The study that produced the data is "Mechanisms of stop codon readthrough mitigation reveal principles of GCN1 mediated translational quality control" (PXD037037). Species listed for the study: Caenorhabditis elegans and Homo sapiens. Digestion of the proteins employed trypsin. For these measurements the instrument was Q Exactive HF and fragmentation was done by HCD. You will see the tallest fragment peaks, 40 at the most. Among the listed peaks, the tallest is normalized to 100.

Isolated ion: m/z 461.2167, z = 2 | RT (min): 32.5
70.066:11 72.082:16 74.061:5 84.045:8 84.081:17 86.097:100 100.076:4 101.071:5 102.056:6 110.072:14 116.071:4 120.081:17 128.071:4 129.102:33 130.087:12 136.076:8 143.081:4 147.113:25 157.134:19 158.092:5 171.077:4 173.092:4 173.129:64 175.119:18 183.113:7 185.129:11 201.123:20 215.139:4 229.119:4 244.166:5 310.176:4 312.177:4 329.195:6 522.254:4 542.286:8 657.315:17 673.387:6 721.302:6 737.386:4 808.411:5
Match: SIDFM[Oxidation]HR
Estimated probability: 90%
Modifications: oxidation on M5
Intensity explained: 55%
Cleavages seen: 3 of 6
Stretches of unproven order: S1-I2, D3-M5
Peaks accounted for: y1 +R 175.12; y2 +H 312.18; y5 +DFM[Oxidation] 721.30; b2 +SI 201.12; y1-NH3 158.09; y4-CH4SO 542.29; y5-CH4SO 657.32; b2-H2O 183.11; a2 173.13; internal ID 229.12; immonium L/I 86.10; immonium H 110.07; immonium F 120.08